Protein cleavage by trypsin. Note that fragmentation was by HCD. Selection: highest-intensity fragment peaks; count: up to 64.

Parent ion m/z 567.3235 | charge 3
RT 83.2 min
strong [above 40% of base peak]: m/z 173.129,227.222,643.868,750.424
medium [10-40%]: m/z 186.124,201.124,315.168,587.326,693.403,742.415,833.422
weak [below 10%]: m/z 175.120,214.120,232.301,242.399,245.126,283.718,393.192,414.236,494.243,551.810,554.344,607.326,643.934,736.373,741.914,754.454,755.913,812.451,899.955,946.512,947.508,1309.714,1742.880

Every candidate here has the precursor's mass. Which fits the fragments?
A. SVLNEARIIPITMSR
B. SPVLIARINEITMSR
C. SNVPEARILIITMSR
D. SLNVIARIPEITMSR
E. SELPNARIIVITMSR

SLNVIARIPEITMSR, option D.

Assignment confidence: confident, 99%
Assignments: 173.129 is a2, 175.120 is y1, 186.124 is int NV-CO, 201.124 is b2, 214.120 is int NV, 245.126 is y2-NH3, 315.168 is b3, 393.192 is y3, 414.236 is b4, 494.243 is y4, 551.810 is y9++, 587.326 is y10++, 607.326 is y5, 643.868 is y11++, 693.403 is y12++, 736.373 is y6, 741.914 is y13-NH3++, 742.415 is y13-NH3++ M+1, 750.424 is y13++, 754.454 is b7, 833.422 is y7, 946.512 is y8, 947.508 is y8 M+1